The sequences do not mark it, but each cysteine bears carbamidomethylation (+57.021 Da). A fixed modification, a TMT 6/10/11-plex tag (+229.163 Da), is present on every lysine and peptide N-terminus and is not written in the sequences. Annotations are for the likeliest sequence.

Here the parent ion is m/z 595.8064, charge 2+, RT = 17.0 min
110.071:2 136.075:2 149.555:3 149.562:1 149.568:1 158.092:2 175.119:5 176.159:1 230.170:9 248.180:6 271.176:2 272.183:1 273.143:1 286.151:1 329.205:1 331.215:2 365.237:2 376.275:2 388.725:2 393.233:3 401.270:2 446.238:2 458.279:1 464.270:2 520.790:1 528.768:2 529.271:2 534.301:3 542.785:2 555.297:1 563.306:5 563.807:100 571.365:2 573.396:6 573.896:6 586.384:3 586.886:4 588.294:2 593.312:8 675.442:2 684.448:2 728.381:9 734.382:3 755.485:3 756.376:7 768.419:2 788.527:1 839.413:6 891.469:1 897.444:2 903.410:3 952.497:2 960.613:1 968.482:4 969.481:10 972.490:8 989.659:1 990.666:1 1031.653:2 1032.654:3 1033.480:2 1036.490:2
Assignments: 175.119 y1+ +R; 393.233 b1+ +Y; 464.270 b2+ +A; 593.312 b3+ +E; 756.376 b4+ +Y; 903.410 b5+ +M[Oxidation]; 158.092 y1-NH3+; 271.176 y2-NH3+; 534.301 y4-CH4SO+; 734.382 y6-CH4SO+; 839.413 b5-CH4SO+; 952.497 b6-CH4SO+; 365.237 a1+; 728.381 a4+; 563.807 prec-CH4SO++; 136.075 Imm-Y; 230.170 whole tag
Call: YAEYM[Oxidation]LR
Certainty: probable
Other contenders: none
Formula: C51[13C]4H84N11[15N]O15S
Theoretical neutral mass: 1189.6004 Da
Cleavages seen: 6 of 6
Protein: Glyceraldehyde-3-phosphate dehydrogenase (CTHT_0004880, G0RXZ8)
Residues: 41-47
Taxon: Chaetomium thermophilum
Observed mass: 1189.598 Da
Order not fixed by the main ion series: none

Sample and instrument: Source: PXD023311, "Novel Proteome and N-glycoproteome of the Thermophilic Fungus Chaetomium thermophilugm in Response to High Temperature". The analysed material came from Thermochaetoides thermophila. Conditions of this sample: strain: CGMCC 3.17990; material: mycelium; medium: CCM medium; time: 3 days growth; temperature: 30, 50 and 55 °C mixed in one TMT set; fraction: 2. The protease here was trypsin. Data were collected with HCD fragmentation on Q Exactive Plus.